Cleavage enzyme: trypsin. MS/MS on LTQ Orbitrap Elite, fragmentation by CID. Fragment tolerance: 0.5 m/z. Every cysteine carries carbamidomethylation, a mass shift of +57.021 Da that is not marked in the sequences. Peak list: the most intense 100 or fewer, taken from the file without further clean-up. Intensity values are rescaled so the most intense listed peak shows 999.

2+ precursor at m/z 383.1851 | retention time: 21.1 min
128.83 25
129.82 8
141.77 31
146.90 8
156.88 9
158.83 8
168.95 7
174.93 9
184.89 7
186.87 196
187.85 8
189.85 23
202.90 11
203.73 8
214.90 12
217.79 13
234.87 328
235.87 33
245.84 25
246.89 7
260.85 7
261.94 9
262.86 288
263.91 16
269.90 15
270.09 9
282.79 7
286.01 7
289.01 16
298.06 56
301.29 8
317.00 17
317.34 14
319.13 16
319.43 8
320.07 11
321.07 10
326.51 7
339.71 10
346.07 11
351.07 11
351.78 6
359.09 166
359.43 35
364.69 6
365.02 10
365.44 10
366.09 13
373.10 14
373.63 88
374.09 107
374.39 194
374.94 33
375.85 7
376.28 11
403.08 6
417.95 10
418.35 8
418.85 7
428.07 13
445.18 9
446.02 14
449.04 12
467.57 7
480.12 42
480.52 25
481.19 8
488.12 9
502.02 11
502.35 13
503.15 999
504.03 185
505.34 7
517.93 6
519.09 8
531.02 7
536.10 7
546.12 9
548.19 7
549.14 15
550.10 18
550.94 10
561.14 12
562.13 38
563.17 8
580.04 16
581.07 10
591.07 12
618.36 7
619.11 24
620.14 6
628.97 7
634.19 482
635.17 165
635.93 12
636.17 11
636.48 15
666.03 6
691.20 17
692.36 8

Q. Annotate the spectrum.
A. 503.15 is y5+; 634.19 is y6+ +M; 262.86 is b2+ +MM; 619.11 is b6+; 234.87 is a2+; 374.39 is prec-H2O++; 504.03 is y5+ isotope; 620.14 is b6+ isotope; 635.17 is y6+ isotope

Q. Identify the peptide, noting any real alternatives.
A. {"MMGEVAK": "very strong"}

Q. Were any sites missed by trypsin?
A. Zero missed sites.

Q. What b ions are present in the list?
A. b2 and b6.

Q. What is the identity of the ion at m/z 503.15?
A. Peak m/z 503.15 -> y5+: the last 5 residues (GEVAK), charge 1+.

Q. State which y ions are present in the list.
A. y5 and y6.